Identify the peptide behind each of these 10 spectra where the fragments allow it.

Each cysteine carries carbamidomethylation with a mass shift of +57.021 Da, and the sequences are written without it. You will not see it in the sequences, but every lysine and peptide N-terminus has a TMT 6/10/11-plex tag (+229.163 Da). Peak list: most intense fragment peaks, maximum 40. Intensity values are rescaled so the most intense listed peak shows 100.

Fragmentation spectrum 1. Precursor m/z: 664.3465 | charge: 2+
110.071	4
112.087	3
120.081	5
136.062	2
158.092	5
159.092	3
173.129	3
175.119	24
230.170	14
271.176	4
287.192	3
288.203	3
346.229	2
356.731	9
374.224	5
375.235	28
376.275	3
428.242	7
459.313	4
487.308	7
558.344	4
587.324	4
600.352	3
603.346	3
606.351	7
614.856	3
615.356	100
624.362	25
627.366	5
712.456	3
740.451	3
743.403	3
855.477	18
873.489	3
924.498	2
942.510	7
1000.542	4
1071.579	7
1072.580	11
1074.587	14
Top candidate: GSLAS[Phospho]LDSLR, probability 0.99
Fragment annotation:
  615.356 precursor-H3PO4++
  375.235 y3
  175.119 y1
  855.477 b7-H3PO4
  230.170 cleaved tag
  942.510 b8-H3PO4
  487.308 b3
  374.224 b2
  627.366 b5-H3PO4
  158.092 y1-NH3
  558.344 b4
  271.176 y2-NH3
  459.313 a3
  743.403 y7-H3PO4
  287.192 b1
  740.451 b6-H3PO4
  603.346 y5
  112.087 Imm-R-NH3
  288.203 y2
  346.229 a2

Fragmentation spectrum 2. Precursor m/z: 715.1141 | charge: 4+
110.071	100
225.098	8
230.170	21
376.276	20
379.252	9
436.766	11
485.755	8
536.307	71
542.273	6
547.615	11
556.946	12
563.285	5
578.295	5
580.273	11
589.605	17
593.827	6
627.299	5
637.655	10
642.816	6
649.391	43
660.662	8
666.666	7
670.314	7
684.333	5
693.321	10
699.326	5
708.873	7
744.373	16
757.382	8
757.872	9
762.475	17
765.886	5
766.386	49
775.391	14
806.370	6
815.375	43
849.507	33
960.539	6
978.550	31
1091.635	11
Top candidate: KTS[Phospho]DANETEDHLESLICK, probability 0.70; else KT[Phospho]SDANETEDHLESLICK, probability 0.30
These differ only in where the modification sits.
Fragment annotation, taking the likeliest candidate:
  110.071 Imm-H
  536.307 y2
  766.386 b10-H3PO4++
  815.375 b10++
  649.391 y3
  849.507 y5
  978.550 y6
  230.170 cleaved tag
  376.276 y1
  589.605 b11+++
  762.475 y4
  1091.635 y7
  436.766 b4-H3PO4++
  379.252 b3-H3PO4++
  485.755 b4++
  670.314 b13+++
  708.873 b9-H3PO4++
  593.827 b7-H3PO4++
  642.816 b7++
  806.370 b10-H2O++
  960.539 y6-H2O
  699.326 b14+++
  684.333 b8-H2O++
  578.295 b6++
  627.299 b12+++

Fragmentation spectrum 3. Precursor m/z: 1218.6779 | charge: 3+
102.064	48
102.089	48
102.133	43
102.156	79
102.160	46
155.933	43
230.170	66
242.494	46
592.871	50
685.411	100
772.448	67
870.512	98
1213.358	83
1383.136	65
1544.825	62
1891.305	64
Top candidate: AGKPVICANQM[Oxidation]LES[Phospho]M[Oxidation]IKKPRPTR, probability 0.45; else AGKPVICANQM[Oxidation]LESM[Oxidation]IKKPRPT[Phospho]R, probability 0.15; else DLQVSVESQQVQQVEVEATVKPELTAALR at M+1, probability 0.05
Fragment annotation, taking the likeliest candidate:
  685.411 b9++
  230.170 cleaved tag
  592.871 b7++

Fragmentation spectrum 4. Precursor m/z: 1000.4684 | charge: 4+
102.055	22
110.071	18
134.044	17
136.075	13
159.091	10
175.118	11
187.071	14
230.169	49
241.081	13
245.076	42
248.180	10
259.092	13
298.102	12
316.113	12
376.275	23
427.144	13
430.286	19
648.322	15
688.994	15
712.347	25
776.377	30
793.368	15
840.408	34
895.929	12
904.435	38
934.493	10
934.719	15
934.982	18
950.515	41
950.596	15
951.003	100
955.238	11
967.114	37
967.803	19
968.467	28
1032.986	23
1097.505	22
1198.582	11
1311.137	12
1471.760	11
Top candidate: AACEQLHQQQQQQQEETTAATLLLQGEEEGEED, probability 0.90
Fragment annotation:
  230.169 cleaved tag
  245.076 y2-H2O
  904.435 b13++
  840.408 b12++
  776.377 b11++
  968.467 b14++
  712.347 b10++
  1032.986 b15++
  102.055 Imm-E
  1097.505 b16++
  110.071 Imm-H
  134.044 y1
  648.322 b9++
  316.113 internal GEE
  298.102 internal GEE-H2O
  895.929 b13-NH3++

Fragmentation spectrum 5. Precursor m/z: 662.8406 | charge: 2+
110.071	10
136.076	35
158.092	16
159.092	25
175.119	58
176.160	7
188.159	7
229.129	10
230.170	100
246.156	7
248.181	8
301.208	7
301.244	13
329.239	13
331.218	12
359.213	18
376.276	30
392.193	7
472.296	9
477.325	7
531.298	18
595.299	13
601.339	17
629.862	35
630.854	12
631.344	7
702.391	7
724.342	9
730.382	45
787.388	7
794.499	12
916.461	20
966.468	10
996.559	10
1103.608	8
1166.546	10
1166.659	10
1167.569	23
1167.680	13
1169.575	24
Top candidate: ELEEWYAR, probability 0.99
Fragment annotation:
  230.170 cleaved tag
  175.119 y1
  730.382 b4
  136.076 Imm-Y
  159.092 Imm-W
  916.461 b5
  359.213 b1
  601.339 b3
  158.092 y1-NH3
  595.299 y4
  331.218 a1
  966.468 y7
  229.129 y2-NH3
  724.342 y5
  472.296 b2
  702.391 a4
  246.156 y2
  392.193 y3-NH3

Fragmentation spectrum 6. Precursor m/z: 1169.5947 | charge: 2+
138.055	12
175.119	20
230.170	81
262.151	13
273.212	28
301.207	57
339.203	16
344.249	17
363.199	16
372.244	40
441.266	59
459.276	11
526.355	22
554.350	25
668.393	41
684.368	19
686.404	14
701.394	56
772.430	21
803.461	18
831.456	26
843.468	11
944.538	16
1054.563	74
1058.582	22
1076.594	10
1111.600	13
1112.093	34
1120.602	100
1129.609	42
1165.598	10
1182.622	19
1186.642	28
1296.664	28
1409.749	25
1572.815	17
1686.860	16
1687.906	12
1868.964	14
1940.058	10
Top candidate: AAS[Phospho]LNYLNQPNAAPLQTSR, probability 0.99
Fragment annotation:
  1120.602 precursor-H3PO4++
  230.170 cleaved tag
  1054.563 y10
  441.266 b3-H3PO4
  301.207 b1
  701.394 y6
  668.393 b5-H3PO4
  372.244 b2
  273.212 a1
  1186.642 b9-H3PO4
  1296.664 y12
  831.456 b6-H3PO4
  554.350 b4-H3PO4
  1409.749 y13
  1058.582 b8-H3PO4
  772.430 y7
  175.119 y1
  684.368 y6-NH3
  1182.622 y11
  344.249 a2
  1572.815 y14
  1686.860 y15
  339.203 internal PLQ
  363.199 y3
  944.538 b7-H3PO4
  1868.964 y17-H3PO4
  262.151 y2
  843.468 y8
  1165.598 y11-NH3

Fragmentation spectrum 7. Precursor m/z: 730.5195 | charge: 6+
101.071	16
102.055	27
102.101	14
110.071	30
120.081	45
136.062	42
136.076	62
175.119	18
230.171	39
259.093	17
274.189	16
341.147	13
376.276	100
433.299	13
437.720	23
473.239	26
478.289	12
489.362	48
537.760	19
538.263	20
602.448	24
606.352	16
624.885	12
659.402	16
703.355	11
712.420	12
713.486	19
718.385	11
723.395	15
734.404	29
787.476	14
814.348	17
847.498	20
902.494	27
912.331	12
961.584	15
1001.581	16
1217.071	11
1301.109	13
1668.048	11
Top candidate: TFQQIQEEEDDDYPGSYS[Phospho]PQDPSAGPLLTEELIK, probability 0.30; else TFQQIQEEEDDDYPGS[Phospho]YSPQDPSAGPLLTEELIK, probability 0.05; else TFQQIQEEEDDDYPGSYSPQDPS[Phospho]AGPLLTEELIK, probability 0.05; else TFQQIQEEEDDDY[Phospho]PGSYSPQDPSAGPLLTEELIK, probability 0.05
These differ only in where the modification sits.
Fragment annotation, taking the likeliest candidate:
  376.276 y1
  136.076 Imm-Y
  489.362 y2
  120.081 Imm-F
  230.171 cleaved tag
  734.404 b4
  102.055 Imm-E
  602.448 y3
  847.498 b5
  713.486 y4-H2O
  259.093 internal EE
  101.071 Imm-Q
  606.352 b3
  961.584 y6
  341.147 internal PQD
  478.289 b2

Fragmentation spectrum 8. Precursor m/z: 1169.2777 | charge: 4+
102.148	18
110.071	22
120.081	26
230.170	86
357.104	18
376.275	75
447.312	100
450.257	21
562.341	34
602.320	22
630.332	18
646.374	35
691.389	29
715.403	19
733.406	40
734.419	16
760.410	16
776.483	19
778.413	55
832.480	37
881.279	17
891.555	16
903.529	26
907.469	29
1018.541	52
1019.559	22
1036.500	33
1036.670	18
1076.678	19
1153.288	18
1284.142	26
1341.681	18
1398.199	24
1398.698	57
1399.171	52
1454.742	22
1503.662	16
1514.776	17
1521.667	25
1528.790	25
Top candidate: YGPVSVADTTGS[Phospho]GAADAKDDDDIDLFGSDDEEESEDAK, probability 0.25; else YGPVSVADTT[Phospho]GSGAADAKDDDDIDLFGSDDEEESEDAK, probability 0.25; else YGPVSVADTTGSGAADAKDDDDIDLFGS[Phospho]DDEEESEDAK, probability 0.25; else YGPVSVADT[Phospho]TGSGAADAKDDDDIDLFGSDDEEESEDAK, probability 0.10
These differ only in where the modification sits.
Fragment annotation, taking the likeliest candidate:
  447.312 y2
  230.170 cleaved tag
  376.275 y1
  778.413 y5
  1018.541 b8
  733.406 b5
  832.480 b6
  646.374 b4
  562.341 y3
  1036.500 y7
  691.389 y4
  907.469 y6
  120.081 Imm-F
  903.529 b7
  1521.667 y12-H2O
  450.257 b2
  715.403 b5-H2O
  760.410 y5-H2O

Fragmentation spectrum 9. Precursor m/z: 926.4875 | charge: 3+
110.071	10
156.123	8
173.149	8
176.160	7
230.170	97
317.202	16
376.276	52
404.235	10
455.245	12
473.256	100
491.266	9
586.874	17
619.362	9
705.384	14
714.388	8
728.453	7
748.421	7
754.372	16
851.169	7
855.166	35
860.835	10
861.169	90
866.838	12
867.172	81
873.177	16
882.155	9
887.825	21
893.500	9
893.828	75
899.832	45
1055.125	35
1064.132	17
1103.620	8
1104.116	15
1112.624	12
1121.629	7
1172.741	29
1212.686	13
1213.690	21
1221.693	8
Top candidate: SSS[Phospho]PVTELTARS[Phospho]PVKQDK, probability 0.85
Fragment annotation:
  473.256 b3-H3PO4
  230.170 cleaved tag
  893.828 precursor-H3PO4+++
  376.276 y1
  1055.125 y15-H3PO4++
  1172.741 y6
  586.874 y6++
  317.202 b1
  754.372 b12-H3PO4++
  1104.116 y15++
  404.235 b2
  619.362 y3
  748.421 y8++

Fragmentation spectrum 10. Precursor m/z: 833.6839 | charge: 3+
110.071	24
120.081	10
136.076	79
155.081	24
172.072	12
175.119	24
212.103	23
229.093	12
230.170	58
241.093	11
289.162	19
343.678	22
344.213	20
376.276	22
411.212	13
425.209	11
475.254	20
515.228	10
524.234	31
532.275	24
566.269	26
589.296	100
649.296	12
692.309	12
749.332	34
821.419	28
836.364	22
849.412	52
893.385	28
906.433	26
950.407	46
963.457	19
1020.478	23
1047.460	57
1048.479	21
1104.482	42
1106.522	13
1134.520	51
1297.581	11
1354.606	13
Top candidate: NMGGPYGGGNYGPGGSGGS[Phospho]GGYGGR, probability 0.98
Fragment annotation:
  589.296 b4
  136.076 Imm-Y
  230.170 cleaved tag
  1047.460 y13-H3PO4
  849.412 b6
  1134.520 b10
  950.407 y12-H3PO4
  1104.482 y14-H3PO4
  749.332 y9-H3PO4
  524.234 y13-H3PO4++
  821.419 a6
  893.385 y11-H3PO4
  566.269 y6
  906.433 b7
  175.119 y1
  155.081 internal GP
  532.275 b3
  1020.478 b9
  212.103 internal GGP
  836.364 y10-H3PO4
  344.213 b1
  475.254 b2
  289.162 y3
  963.457 b8
  1106.522 a10
  1354.606 b12
  172.072 internal GN
  692.309 y8-H3PO4
  229.093 internal GGN
  1297.581 b11

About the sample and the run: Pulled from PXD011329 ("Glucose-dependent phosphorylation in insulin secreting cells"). Organism of origin: Rattus norvegicus. Cleavage enzyme: trypsin. The instrument used was LTQ Orbitrap Elite.